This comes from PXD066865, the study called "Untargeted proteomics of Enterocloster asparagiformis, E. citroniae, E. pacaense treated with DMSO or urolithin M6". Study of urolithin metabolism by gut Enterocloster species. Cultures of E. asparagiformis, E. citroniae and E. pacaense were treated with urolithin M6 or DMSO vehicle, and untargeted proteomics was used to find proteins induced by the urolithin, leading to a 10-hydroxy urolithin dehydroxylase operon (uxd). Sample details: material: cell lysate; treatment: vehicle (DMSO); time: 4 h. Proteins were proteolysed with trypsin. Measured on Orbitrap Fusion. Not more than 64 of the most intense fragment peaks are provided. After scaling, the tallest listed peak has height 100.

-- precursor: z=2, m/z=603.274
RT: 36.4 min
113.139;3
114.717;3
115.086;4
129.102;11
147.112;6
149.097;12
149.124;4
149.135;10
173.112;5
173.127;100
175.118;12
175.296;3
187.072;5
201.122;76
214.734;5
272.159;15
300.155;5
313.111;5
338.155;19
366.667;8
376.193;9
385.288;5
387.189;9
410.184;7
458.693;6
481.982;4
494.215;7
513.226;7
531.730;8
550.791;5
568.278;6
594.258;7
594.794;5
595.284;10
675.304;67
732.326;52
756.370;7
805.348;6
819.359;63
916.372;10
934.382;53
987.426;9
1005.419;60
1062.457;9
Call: SLADSGPSDNSR [very strong, 99%]
Modified residues: none
Elemental formula: C46H76N16O22
Organism: Enterocloster hominis
Observed mass: 1204.533 Da
Order not shown by the fragments: S1-L2, P7-D9, N10-S11
Assignments: 173.127 a2+, 175.118 y1+, 187.072 int. AD, 201.122 b2+, 272.159 b3+, 300.155 int. LAD, 338.155 y6++, 366.667 y7++, 376.193 y3+, 387.189 b4+, 410.184 y8++, 458.693 y9-H2O++, 494.215 y10-H2O++, 513.226 b6-H2O+, 675.304 y6+, 732.326 y7+, 819.359 y8+, 916.372 y9-H2O+, 934.382 y9+, 1005.419 y10+